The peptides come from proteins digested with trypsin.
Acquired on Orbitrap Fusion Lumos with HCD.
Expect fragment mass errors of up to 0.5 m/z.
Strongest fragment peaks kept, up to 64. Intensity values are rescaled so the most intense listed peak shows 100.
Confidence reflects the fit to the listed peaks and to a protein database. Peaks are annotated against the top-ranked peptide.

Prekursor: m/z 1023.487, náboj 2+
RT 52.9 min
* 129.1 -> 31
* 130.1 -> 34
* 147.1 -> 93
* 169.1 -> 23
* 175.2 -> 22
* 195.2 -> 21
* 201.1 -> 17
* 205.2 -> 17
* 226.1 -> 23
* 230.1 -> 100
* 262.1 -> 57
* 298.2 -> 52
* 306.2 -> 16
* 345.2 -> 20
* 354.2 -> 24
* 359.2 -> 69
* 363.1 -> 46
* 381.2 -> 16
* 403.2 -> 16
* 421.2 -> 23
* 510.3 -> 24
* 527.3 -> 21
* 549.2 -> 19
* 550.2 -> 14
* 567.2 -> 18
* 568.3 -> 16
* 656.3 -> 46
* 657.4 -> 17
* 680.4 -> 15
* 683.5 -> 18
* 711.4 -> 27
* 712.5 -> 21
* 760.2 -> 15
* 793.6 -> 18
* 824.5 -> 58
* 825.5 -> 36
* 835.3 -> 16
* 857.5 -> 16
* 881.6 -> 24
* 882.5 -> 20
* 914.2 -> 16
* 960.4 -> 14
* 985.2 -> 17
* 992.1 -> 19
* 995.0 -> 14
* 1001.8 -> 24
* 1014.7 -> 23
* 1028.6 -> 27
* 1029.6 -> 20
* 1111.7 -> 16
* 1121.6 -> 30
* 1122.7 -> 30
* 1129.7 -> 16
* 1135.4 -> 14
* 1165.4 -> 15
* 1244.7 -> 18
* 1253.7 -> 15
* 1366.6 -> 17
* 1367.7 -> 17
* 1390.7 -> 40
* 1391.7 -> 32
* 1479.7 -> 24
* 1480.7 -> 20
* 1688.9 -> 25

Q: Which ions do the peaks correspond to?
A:
ion	m/z
y1	147.1
y2	262.1
y3	363.1
y5	567.2
y6	680.4
y7	793.6
y12	1390.7
b2	230.1
b3	359.2
b5	527.3
b6	656.3
b11	1253.7
b12	1366.6
b13	1479.7
y1-H2O	129.1
y1-NH3	130.1
y3-H2O	345.2
y5-H2O	549.2
y4 or b5-NH3	510.3
precursor-H2O²⁺	1014.7
b6 isotope	657.4
b12 isotope	1367.7
y12 isotope	1391.7
b13 isotope	1480.7

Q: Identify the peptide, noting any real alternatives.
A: TQEPAEPQKDELLGFTDQ (near certain)